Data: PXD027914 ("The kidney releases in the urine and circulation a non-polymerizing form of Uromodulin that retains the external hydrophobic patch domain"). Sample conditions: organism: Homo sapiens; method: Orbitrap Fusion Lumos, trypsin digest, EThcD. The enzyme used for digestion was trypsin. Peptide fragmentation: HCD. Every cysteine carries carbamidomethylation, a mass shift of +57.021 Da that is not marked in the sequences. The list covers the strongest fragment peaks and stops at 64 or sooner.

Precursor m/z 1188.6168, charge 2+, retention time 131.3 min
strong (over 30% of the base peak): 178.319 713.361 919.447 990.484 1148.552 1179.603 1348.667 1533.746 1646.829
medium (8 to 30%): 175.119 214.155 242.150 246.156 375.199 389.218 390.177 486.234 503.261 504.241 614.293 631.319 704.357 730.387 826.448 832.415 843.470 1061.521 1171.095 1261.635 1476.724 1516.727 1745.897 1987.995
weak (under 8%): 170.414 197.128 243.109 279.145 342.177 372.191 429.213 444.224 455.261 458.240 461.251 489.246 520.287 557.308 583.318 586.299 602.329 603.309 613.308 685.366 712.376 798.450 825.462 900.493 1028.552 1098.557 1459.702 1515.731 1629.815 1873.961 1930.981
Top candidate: QLFGGQVLGQSLSAASQTVEEAR
ID confidence: likely, 75%
Alternatives: QLFGGQVIGQSLSAASQTVEEAR (unlikely, 25%)
Leucine and isoleucine cannot be told apart here.
Explained peaks (first sequence):
1533.746	y15
1646.829	y16
1148.552	y11
1348.667	y13
713.361	b7-NH3
1179.603	precursor-H2O++
919.447	y8
990.484	y9
614.293	b6-NH3
1061.521	y10
1261.635	y12
1745.897	y17
1476.724	y14
504.241	y4
704.357	y6
390.177	internal-FGGQ
486.234	b5-NH3
730.387	b7
503.261	b5
246.156	y2
843.470	b8
375.199	y3
826.448	b8-NH3
175.119	y1
631.319	b6
389.218	b3
242.150	b2
1516.727	y15-NH3
1987.995	y20
214.155	a2
832.415	y7
372.191	b3-NH3
243.109	internal-GGQ
603.309	y5
429.213	b4-NH3
1459.702	y14-NH3
613.308	b6-H2O
712.376	b7-H2O
342.177	internal-GGQV
1629.815	y16-NH3
1028.552	b10
1873.961	y18
825.462	b8-H2O
1930.981	y19
900.493	b9
1098.557	b11-NH3
1515.731	y15-H2O